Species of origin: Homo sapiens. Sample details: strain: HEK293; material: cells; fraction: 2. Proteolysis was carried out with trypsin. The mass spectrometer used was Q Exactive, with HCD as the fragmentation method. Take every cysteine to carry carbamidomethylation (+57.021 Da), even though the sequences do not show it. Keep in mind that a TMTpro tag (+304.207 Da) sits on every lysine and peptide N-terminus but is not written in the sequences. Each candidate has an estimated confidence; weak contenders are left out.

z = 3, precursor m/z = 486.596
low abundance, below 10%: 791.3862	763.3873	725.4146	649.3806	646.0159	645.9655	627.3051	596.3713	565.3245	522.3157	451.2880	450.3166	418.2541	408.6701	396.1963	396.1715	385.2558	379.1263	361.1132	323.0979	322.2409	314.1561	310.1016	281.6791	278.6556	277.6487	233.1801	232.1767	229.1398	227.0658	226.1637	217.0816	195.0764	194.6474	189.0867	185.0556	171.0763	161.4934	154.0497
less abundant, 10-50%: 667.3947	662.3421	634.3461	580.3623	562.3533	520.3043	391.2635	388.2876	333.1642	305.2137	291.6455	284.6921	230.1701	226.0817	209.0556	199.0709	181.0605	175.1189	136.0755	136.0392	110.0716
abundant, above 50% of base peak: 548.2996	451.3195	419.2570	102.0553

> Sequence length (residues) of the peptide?
Its length is 7 residues.

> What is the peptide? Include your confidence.
NENESEK
Posterior probability: 0.98
Other contenders: none

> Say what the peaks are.
451.32 (y1); 419.26 (b1); 102.06 (E immonium); 548.30 (b2); 305.21 (whole tag); 662.34 (b3); 520.30 (a2); 667.39 (y3); 580.36 (y2); 562.35 (y2-18); 391.26 (a1); 199.07 (ES-18 internal); 634.35 (a3); 281.68 (y2-18^2); 189.09 (ES-28 internal); 226.16 (y1^2); 791.39 (b4); 763.39 (a4); 217.08 (ES internal); 649.38 (y3-18)

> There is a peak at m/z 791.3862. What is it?
The ion b4 accounts for m/z 791.3862: the first 4 residues (NENE), charge 1+.

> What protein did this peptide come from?
Eukaryotic translation initiation factor 1A, Y-chromosomal (EIF1AY, O14602), residues 17 to 23; number of other genes with the same peptide: 1.